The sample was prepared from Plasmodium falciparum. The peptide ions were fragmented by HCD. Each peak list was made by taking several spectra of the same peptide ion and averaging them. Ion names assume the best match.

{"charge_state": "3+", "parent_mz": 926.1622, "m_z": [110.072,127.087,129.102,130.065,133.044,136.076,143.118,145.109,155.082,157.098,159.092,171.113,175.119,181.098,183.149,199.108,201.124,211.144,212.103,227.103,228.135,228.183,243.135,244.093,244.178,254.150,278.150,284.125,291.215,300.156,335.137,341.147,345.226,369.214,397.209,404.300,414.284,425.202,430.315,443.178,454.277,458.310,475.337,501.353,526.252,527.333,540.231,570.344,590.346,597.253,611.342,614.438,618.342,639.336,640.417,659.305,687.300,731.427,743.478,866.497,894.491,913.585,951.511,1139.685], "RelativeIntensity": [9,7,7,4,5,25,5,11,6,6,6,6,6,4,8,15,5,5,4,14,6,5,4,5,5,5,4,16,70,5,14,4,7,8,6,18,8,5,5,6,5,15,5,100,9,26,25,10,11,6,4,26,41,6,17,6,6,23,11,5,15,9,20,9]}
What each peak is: 291.215 -> y1 +K(+144.10), 404.300 -> y2 +I, 501.353 -> y3 +P, 614.438 -> y4 +L, 743.478 -> y5 +E, 913.585 -> y7 +GL, 1139.685 -> y9 +PE, 570.344 -> y9++, 244.178 -> b1 +(+144.10)-V, 345.226 -> b2 +T, 458.310 -> b3 +L, 618.342 -> b4 +C(+57.02), 731.427 -> b5 +I, 894.491 -> b6 +Y, 951.511 -> b7 +G, 430.315 -> a3, 590.346 -> a4, 866.497 -> a6, 127.087 -> GP-CO internal, 143.118 -> GL-CO internal, 155.082 -> GP internal, 171.113 -> GL internal, 181.098 -> PT-H2O internal, 183.149 -> LP-CO internal, 199.108 -> PT internal, 211.144 -> LP internal, 227.103 -> PE internal, 243.135 -> LE internal, 284.125 -> PEG internal, 300.156 -> EGL internal, 397.209 -> PEGL internal, 425.202 -> PPTE internal, 443.178 -> PTED internal, 526.252 -> PEGLE internal, 540.231 -> PPTED internal, 639.336 -> PEGLEL internal, 687.300 -> PPTEDF internal, 133.044 -> imm C(cam), 136.076 -> imm Y, 145.109 -> tag ion
Sequence: (+144.10)-VTLC(+57.02)IYGPPTEDFPEGLELPIK(+144.10)
Match confidence: very high
Mods: an iTRAQ 4-plex tag on the N-terminus, carbamidomethylation on C4 and an iTRAQ 4-plex tag on K22; Molecular formula: C123[13C]6H202N26[15N]2O37S; Monoisotopic mass: 2775.4648 Da; Explained intensity: 77%; Bond coverage: 14 of 21; Stretches of unproven order: P8-F13, P14-E15, G16-L17